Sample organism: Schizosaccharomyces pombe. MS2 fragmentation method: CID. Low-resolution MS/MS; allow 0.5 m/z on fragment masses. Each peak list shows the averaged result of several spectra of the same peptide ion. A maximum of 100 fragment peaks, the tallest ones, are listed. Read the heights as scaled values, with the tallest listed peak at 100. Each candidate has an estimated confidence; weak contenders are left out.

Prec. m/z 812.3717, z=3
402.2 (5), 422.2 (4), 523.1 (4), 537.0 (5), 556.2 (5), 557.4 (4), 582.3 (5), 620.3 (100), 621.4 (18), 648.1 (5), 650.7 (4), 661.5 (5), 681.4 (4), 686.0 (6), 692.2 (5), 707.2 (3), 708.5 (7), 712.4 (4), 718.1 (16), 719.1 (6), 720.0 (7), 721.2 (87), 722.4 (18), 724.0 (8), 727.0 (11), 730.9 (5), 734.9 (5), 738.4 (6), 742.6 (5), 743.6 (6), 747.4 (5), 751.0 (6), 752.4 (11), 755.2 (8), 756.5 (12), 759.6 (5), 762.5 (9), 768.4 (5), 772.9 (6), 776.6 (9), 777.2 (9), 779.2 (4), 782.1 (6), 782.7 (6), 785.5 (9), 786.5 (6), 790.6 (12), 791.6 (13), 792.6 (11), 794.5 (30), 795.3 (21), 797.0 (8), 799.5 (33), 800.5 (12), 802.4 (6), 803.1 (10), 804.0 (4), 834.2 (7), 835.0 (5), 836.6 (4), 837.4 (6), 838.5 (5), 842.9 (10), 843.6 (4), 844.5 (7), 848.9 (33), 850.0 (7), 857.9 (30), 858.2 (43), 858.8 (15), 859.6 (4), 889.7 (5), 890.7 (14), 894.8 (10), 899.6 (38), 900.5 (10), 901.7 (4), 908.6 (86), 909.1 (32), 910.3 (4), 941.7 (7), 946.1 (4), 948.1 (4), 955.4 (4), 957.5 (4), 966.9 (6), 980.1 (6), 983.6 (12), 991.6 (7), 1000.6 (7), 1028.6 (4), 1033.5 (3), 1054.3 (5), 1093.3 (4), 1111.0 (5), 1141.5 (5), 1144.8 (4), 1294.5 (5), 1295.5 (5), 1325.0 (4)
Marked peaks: y4 at 523.1, y5 at 620.3, y6 at 721.2, y8 at 983.6, y10 at 1141.5, b10 at 1294.5, b12(2+) at 727.0, b14(2+) at 858.2, b15(2+) at 908.6, b12-18(2+) at 718.1, b13-18(2+) at 799.5, b14-18(2+) at 848.9, b15-18(2+) at 899.6, y5 iso1 at 621.4
Interpretation: TIDQFHEM[Oxidation]YISAYVTPSNM[Oxidation]R 99%
Mods: oxidation on M8 and oxidation on M19
Chemical formula: C106H159N27O35S2
Bond coverage: 5 of 19
Protein match: Transport protein particle 20 kDa subunit (trs20, Q9USZ5)